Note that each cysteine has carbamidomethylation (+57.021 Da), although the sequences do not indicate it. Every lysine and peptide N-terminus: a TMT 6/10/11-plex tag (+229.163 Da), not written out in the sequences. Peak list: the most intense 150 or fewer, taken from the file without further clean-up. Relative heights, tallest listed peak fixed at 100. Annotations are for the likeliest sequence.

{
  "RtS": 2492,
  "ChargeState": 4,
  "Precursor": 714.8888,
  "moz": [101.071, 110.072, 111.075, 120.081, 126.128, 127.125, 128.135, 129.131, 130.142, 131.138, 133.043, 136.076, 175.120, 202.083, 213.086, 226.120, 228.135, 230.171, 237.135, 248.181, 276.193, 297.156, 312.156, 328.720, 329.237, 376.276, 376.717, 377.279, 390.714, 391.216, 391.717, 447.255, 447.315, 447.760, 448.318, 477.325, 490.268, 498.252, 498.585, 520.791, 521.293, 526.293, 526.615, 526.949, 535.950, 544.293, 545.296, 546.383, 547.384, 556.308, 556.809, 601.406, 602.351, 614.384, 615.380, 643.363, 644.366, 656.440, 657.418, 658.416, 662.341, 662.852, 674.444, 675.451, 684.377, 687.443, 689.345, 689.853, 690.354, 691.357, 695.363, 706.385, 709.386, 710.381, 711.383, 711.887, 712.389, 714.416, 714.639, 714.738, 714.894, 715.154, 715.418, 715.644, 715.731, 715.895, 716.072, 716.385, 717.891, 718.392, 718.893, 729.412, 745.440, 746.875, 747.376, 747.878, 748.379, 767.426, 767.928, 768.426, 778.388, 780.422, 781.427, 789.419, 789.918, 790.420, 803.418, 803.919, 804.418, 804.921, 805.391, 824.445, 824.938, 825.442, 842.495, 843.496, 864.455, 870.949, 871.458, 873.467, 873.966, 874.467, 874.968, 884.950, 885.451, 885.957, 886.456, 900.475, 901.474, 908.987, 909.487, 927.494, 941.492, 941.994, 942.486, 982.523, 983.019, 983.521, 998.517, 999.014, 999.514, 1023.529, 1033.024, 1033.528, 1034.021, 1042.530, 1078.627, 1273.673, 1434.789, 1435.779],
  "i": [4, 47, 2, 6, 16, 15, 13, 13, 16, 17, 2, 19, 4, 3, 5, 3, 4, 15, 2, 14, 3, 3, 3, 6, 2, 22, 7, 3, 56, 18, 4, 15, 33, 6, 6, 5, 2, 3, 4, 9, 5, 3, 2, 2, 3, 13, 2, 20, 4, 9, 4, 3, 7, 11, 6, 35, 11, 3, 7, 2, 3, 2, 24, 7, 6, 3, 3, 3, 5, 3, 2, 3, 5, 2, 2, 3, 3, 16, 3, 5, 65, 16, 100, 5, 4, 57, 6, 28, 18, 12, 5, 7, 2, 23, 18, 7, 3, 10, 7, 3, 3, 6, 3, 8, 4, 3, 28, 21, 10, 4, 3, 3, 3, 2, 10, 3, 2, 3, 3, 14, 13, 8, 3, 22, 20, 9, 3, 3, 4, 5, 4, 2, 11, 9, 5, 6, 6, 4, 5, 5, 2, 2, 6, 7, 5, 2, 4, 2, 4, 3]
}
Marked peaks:
ion	m/z
y1 +K	376.276
y2 +T	477.325
y3 +H	614.384
y4 +D	729.412
y5 +I	842.495
y7 +HV	1078.627
y10 +PQM	1434.789
y10++	717.891
y11++ +V	767.426
y12++ +D	824.938
y13++ +P	873.467
y14++ +A	908.987
y15++ +F	982.523
b4	544.293
b5 +V	643.363
b6 +H	780.422
b6++	390.714
b7++ +I	447.255
b8++ +F	520.791
b9++ +A	556.308
b11++ +PD	662.341
b12++ +V	711.887
b14++ +PQ	824.445
y10-NH3++	709.386
y13-H2O++	864.455
y14-NH3++	900.475
internal-PD	213.086
internal-PQ	226.120
internal-VH	237.135
internal-PDV	312.156
imm. Q	101.071
imm. H	110.072
imm. F	120.081
whole tag	230.171
reporter	126.128
reporter	127.125
reporter	128.135
reporter	129.131
reporter	130.142
reporter	131.138
imm. H 13C	111.075
y1 13C	377.279
b6++ 13C	391.216
b6++ 13C2	391.717
b7++ 13C	447.760
b8++ 13C	521.293
b4 13C	545.296
b9++ 13C	556.809
b5 13C	644.366
b12++ 13C	712.389
y10++ 13C	718.392
y10++ 13C2	718.893
y11++ 13C	767.928
y11++ 13C2	768.426
b6 13C	781.427
y12++ 13C	825.442
y5 13C	843.496
y13++ 13C	873.966
y13++ 13C2	874.467
y13++ 13C3	874.968
y14++ 13C	909.487
y15++ 13C	983.019
y15++ 13C2	983.521
Best candidate: GGAEVHIFAPDVPQMHVIDHTK - 99%
Formula: C123[13C]8H204N32[15N]2O35S; Calculated monoisotopic mass: 2855.5158 Da; Share of listed intensity explained: 42%; Cleavages seen: 16 of 21; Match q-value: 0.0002; Neutral mass: 2855.526 Da; Order taken from the database: G1-E4, P13-Q14, H16-V17

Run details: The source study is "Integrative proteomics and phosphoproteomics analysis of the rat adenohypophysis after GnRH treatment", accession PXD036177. The sample is from Rattus norvegicus. Recorded for this sample: material: adenohypophysis; multiplexed conditions: negative control and GnRH (gonadorelin) treated. The sample was digested using trypsin. For these measurements the instrument was Q Exactive HF and fragmentation was done by HCD.